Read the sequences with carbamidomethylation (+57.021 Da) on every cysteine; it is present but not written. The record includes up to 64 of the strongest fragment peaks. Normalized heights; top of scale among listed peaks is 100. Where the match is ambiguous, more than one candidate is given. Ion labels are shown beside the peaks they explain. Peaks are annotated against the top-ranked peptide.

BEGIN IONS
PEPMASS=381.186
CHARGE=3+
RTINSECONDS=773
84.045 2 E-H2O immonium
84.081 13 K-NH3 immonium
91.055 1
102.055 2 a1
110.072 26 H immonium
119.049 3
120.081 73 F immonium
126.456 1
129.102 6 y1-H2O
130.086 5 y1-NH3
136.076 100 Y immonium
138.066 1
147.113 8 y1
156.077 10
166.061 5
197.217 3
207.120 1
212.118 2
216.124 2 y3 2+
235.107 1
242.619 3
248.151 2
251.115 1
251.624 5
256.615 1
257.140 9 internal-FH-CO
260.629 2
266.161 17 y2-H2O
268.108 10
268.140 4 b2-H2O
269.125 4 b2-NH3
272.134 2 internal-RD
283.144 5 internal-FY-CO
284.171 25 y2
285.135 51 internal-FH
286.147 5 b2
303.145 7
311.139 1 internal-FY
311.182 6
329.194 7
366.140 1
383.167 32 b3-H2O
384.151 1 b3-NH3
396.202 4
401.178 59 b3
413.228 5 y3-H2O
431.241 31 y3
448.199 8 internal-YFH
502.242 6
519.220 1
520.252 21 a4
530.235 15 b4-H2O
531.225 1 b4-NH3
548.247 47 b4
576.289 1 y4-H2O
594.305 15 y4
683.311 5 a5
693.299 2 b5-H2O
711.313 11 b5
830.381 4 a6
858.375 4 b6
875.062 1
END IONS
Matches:
1) ERDFYFHK (99%)
Monoisotopic mass: 1140.5352 Da
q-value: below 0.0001
Protein match: EB1 C-terminal domain-containing protein (SMACR_06655, A0A8S8ZU95)
Protein positions: 141-148
Organism: Sordaria macrospora
Neutral mass: 1140.536 Da
Residues whose order the peaks leave open: E1-R2

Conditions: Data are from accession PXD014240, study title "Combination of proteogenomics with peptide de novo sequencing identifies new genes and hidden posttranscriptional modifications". Organism(s): Sordaria macrospora. Sample conditions: strain: R19027 (wild type); genotype: wild type; genome: PRJNA391581; material: mycelium; time: 7 days; medium: BMM liquid medium; method: trypsin digestion, pH 8. The proteins had been digested by trypsin.